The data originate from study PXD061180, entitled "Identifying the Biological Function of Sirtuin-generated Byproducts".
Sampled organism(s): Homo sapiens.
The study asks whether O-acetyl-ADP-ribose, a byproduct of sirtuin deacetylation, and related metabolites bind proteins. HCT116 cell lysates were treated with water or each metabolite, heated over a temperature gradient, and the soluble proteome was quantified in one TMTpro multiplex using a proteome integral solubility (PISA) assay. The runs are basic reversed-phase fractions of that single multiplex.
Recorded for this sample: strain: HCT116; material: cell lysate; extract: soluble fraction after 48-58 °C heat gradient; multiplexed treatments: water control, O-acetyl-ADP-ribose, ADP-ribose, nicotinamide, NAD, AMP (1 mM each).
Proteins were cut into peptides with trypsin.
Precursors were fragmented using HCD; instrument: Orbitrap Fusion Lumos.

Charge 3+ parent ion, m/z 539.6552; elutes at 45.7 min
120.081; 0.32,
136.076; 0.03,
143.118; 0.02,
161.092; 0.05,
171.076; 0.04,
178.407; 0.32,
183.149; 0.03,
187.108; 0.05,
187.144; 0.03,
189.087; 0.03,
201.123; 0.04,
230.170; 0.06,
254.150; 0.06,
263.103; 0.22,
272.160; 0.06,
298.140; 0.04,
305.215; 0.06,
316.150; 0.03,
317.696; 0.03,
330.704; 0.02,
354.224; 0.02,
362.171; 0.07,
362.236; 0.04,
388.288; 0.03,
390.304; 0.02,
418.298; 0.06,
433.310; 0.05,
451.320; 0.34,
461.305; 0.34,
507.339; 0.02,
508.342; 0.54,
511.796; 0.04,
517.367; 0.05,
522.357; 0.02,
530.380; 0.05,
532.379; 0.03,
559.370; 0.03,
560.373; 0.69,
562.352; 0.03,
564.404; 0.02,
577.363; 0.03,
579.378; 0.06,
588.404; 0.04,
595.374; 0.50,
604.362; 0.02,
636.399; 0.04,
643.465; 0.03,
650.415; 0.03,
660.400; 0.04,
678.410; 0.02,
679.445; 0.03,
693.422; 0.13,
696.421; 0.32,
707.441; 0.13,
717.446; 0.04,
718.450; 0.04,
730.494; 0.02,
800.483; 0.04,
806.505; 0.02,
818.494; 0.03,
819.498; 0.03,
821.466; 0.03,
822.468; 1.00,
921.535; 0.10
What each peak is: {"y1 +K(tmtpro)": 451.320, "y2 +G": 508.342, "y3 +S": 595.374, "y4 +T": 696.421, "b1 +(tmtpro)-G": 362.236, "b2 +V": 461.305, "b3 +V": 560.373, "b4 +F": 707.441, "b5 +D": 822.468, "b6 +V": 921.535, "y3-H2O": 577.363, "y4-H2O": 678.410, "a2": 433.310, "a3": 532.379, "a4": 679.445, "int TS-CO": 161.092, "int TS-H2O": 171.076, "int TS": 189.087, "int VT": 201.123, "int FD": 263.103, "int DVT-H2O": 298.140, "int DVT": 316.150, "int VFD": 362.171, "immonium F": 120.081, "intact tag": 305.215}
Best match: (tmtpro)-GVVFDVTSGK(tmtpro)
Confidence in the match: almost certain
Alternative assignments: none in contention
Molecular formula: C61[13C]14H123N13[15N]4O21; Calculated monoisotopic mass: 1615.9431 Da; Precursor error: +0.4 ppm; Backbone bonds with an ion: 9 of 9; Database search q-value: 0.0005; Source protein: Neudesin (NENF, Q9UMX5); Protein positions: 70-79; Taxon: Homo sapiens